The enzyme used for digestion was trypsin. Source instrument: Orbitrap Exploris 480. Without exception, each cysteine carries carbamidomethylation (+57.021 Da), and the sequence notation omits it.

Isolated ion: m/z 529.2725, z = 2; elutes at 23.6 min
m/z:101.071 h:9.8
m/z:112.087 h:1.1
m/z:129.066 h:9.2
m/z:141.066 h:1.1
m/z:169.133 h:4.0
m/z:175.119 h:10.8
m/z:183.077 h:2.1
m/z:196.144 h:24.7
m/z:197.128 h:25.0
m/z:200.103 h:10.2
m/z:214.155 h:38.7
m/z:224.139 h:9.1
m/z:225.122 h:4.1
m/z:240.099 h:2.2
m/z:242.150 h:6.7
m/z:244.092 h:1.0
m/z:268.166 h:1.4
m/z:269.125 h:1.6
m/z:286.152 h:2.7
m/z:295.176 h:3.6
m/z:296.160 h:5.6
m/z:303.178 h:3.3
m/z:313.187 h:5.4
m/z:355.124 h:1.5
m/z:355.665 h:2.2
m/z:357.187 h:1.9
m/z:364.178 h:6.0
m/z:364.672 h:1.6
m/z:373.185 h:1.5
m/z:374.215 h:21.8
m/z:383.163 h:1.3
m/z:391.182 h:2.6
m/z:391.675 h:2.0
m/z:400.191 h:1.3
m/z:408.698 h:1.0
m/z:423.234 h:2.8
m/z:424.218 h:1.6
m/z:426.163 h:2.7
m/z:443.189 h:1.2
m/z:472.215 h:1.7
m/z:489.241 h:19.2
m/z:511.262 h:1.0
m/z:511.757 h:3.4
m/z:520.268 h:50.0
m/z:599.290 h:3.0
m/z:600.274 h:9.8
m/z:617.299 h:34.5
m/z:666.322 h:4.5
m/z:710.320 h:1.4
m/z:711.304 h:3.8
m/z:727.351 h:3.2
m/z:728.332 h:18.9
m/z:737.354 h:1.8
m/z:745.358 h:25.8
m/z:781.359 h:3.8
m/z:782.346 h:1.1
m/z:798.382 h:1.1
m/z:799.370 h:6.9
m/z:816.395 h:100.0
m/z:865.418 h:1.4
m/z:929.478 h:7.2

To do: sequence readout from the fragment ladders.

Precursor: m/z 529.2725; charge: 2+; neutral mass: 1056.530 Da.

y fragments, read from the C-terminus, starting with one water and one proton (19.018):
y1 175.119: +156.101 = R
y2 303.178: +128.059 = Q
y3 374.215: +71.037 = A
y4 489.241: +115.026 = D
y5 617.299: +128.058 = Q
y6 745.358: +128.059 = Q
y7 816.395: +71.037 = A
y8 929.478: +113.083 = L/I
Gap from the last y ion to MH+: 128.06 = Q

Take a proton (1.007) as the start and read the b series from the N-terminus:
b2 242.150: +241.143 = a gap that fits L/I + Q (order open)
b3 313.187: +71.037 = A

The peptide in the match is QIAQQDAQR, at 1056.531 Da by calculation. These steps cannot tell L from I.

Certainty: 99%
Peak annotations: a1+ at 101.071; imm(R-NH3) at 112.087; y1+ at 175.119; int(AQ) at 200.103; a2+ at 214.155; b2-H2O+ at 224.139; b2-NH3+ at 225.122; b2+ at 242.150; int(QD) at 244.092; y2-NH3+ at 286.152; b3-H2O+ at 295.176; b3-NH3+ at 296.160; y2+ at 303.178; b3+ at 313.187; y3-NH3+ at 357.187; y6-H2O++ at 364.178; y6-NH3++ at 364.672; y6++ at 373.185; y3+ at 374.215; y7-NH3++ at 400.191; y7++ at 408.698; b4-H2O+ at 423.234; b4-NH3+ at 424.218; int(AQQD) at 443.189; y4-NH3+ at 472.215; y4+ at 489.241; precursor-H2O++ at 520.268; y5-H2O+ at 599.290; y5-NH3+ at 600.274; y5+ at 617.299; b6-H2O+ at 666.322; y6-H2O+ at 727.351; y6-NH3+ at 728.332; b7-H2O+ at 737.354; y6+ at 745.358; y7-H2O+ at 798.382; y7-NH3+ at 799.370; y7+ at 816.395; b8-H2O+ at 865.418; y8+ at 929.478